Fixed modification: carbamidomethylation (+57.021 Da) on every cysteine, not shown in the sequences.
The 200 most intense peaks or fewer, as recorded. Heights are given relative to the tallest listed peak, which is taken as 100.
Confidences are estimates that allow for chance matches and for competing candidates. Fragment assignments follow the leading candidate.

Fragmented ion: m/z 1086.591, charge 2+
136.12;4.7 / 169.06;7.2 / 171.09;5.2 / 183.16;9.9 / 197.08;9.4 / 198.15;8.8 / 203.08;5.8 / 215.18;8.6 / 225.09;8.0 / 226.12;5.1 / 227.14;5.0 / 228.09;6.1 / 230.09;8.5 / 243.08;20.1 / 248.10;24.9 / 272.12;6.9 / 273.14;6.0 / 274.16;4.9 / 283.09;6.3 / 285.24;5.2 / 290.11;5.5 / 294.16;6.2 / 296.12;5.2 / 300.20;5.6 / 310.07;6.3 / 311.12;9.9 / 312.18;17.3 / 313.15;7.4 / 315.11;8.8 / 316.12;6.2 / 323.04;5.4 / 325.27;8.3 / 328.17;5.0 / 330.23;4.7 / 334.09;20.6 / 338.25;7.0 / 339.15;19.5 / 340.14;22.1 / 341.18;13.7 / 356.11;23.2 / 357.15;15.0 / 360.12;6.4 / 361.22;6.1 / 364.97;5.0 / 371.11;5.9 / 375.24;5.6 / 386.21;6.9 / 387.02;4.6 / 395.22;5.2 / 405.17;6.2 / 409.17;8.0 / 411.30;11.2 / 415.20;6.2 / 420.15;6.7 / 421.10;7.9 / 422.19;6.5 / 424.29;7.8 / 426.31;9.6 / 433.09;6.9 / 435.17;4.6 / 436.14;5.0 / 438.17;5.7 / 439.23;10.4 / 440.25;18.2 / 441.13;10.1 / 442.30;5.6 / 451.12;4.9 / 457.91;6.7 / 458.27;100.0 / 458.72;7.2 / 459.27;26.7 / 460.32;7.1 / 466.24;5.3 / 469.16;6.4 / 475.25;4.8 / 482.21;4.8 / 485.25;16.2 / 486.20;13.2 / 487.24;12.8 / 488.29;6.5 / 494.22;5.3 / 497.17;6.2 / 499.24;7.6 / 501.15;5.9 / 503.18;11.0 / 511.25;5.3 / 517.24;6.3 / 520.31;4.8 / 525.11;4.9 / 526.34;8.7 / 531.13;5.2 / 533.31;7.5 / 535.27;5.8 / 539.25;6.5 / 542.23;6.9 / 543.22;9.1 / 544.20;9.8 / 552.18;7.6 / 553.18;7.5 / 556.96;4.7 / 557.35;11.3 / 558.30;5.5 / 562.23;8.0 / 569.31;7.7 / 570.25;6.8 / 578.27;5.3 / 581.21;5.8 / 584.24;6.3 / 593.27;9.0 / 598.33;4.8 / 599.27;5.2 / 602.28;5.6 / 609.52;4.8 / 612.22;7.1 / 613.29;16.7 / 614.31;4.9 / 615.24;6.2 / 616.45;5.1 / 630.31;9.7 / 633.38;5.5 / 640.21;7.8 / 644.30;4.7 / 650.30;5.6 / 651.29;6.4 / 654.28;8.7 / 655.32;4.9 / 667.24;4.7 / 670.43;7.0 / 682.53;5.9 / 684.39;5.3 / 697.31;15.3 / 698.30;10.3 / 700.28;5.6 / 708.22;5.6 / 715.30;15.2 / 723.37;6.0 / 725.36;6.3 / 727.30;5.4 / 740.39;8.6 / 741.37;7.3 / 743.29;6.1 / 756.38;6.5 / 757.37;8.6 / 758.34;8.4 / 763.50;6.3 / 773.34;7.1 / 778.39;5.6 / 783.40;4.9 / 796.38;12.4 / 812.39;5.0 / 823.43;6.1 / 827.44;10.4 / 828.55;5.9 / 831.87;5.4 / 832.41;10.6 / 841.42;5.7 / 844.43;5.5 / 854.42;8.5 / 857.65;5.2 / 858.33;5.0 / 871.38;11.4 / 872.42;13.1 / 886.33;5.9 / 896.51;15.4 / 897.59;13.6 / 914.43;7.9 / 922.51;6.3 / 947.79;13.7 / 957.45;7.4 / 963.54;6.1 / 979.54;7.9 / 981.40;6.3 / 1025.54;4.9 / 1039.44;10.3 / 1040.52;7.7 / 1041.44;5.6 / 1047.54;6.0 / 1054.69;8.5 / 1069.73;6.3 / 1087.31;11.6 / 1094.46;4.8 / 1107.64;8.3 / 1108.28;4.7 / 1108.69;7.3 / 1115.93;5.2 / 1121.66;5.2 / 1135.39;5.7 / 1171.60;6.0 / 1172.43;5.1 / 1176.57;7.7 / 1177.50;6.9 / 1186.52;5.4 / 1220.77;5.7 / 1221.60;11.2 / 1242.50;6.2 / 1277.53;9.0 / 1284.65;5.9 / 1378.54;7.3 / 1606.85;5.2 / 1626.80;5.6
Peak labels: 458.27 (y4), 248.10 (y2), 356.11 (b3), 243.08 (b2), 339.15 (b3-17), 440.25 (y4-18), 485.25 (b4-18), 896.51 (y8), 871.38 (b8-17), 557.35 (y5), 503.18 (b4), 630.31 (b6-17), 543.22 (b5-17), 215.18 (a2), 757.37 (b7-18), 230.09 (y2-18), 225.09 (b2-18), 338.25 (b3-18), 670.43 (y6), 542.23 (b5-18), 361.22 (y3), 1171.60 (y11), 1284.65 (y12), 558.30 (y5 13C), 1172.43 (y11 13C), 328.17 (a3), 1025.54 (y9-18), 475.25 (a4)
Possible identities: {"QNLFGSQLLGAM[Oxidation]PELVPITK": 0.90}
Monoisotopic mass: 2171.1660 Da; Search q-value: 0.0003; Source protein: Putative sensor protein (Tery_4298, Q10WT1); Position in protein: 336-355; Residues the ladder does not order: Q1-N2, G5-L8, G10-M12, P13-E14, T19-K20

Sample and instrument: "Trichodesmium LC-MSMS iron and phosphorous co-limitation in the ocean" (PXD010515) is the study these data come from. Organism: Trichodesmium erythraeum IMS101. Sample details: strain: IMS101. Proteins were digested with trypsin. Spectrometer: Orbitrap Fusion. Fragment tolerance: 0.5 m/z.